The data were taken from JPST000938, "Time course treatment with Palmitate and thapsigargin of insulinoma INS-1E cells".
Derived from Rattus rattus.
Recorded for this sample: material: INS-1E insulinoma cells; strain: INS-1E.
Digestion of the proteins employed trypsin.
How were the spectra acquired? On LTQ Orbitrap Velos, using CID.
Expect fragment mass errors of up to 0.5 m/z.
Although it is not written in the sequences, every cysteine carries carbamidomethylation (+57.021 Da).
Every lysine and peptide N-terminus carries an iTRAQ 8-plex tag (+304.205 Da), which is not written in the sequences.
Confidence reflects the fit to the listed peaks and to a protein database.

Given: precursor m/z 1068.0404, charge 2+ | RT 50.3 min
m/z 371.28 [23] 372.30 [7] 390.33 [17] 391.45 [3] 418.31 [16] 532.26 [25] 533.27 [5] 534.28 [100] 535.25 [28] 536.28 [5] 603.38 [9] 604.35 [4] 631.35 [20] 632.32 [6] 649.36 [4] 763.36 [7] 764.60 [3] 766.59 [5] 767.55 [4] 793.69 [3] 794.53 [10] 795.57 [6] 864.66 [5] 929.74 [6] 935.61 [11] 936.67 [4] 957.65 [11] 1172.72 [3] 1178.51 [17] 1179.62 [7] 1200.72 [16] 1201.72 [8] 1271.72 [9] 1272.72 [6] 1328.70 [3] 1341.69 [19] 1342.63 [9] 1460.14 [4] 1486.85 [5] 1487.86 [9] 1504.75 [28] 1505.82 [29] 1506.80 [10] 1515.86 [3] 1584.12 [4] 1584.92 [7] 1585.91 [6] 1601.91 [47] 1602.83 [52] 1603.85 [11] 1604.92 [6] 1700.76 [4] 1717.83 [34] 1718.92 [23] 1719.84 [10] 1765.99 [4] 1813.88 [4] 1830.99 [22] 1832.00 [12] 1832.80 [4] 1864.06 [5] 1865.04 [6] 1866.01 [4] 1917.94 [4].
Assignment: INVYYNEATGGN(+0.98)YVPR, high, 99%
Mods: deamidation on N12 | Explained intensity: 81% | Bond coverage: 12 of 15 | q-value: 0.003 | Protein: Tubulin beta chain (Tubb4a, A6KQR9) | Position in protein: 47-62 | Measured neutral mass: 2134.066 Da | Residues whose order the peaks leave open: N6-E7, P15-R16
Peak identities:
371.28	y3
372.30	y3 isotope
390.33	a1
418.31	b1
532.26	b2
533.27	b2 isotope
534.28	y4
535.25	y4 isotope
603.38	a3
631.35	b3 or y5-18
649.36	y5
763.36	y7
766.59	a4
794.53	b4
795.57	b4 isotope
864.66	y8
929.74	a5
935.61	y9
936.67	y9 isotope
957.65	b5
1172.72	a7
1178.51	y11
1179.62	y11 isotope
1200.72	b7
1201.72	b7 isotope
1271.72	b8
1272.72	b8 isotope
1341.69	y12
1342.63	y12 isotope
1486.85	b11
1504.75	y13
1505.82	y13 isotope
1584.92	b12-17
1601.91	b12
1602.83	b12 isotope
1700.76	y15-17
1717.83	y15
1718.92	y15 isotope
1864.06	b14
1865.04	b14 isotope